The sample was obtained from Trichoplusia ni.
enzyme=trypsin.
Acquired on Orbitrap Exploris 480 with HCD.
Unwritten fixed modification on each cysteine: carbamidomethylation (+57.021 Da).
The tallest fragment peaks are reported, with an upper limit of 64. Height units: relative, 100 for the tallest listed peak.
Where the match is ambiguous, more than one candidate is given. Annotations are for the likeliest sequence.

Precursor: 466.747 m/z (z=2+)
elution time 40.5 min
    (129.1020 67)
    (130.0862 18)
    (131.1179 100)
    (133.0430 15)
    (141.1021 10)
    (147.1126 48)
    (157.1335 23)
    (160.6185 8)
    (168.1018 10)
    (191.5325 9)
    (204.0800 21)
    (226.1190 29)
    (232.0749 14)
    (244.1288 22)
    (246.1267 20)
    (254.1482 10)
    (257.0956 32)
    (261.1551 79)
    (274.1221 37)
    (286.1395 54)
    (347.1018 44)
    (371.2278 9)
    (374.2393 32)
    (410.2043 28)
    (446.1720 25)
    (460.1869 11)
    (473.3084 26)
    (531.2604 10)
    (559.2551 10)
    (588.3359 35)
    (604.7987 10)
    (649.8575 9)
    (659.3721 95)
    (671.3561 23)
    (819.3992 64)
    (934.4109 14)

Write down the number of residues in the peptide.
It contains 8 residues.

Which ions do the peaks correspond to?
{"147.1126": "y_1 +K", "261.1551": "y_2 +N", "374.2393": "y_3 +I", "473.3084": "y_4 +V", "588.3359": "y_5 +D", "659.3721": "y_6 +A", "819.3992": "y_7 +C", "410.2043": "y_7^2+", "274.1221": "b_2 +LC", "460.1869": "b_4 +AD", "559.2551": "b_5 +V", "129.1020": "y_1-18", "130.0862": "y_1-17", "244.1288": "y_2-17", "246.1267": "a_2", "531.2604": "a_5", "204.0800": "int CA-28", "232.0749": "int CA", "286.1395": "int ADV", "347.1018": "int CAD", "446.1720": "int CADV", "133.0430": "imm. C(cam)"}

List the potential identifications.
LCADVINK
Probability correct: 0.99

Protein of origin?
Integrator complex subunit 6 (LOC113496488, A0A7E5VT57), residues 511 to 518.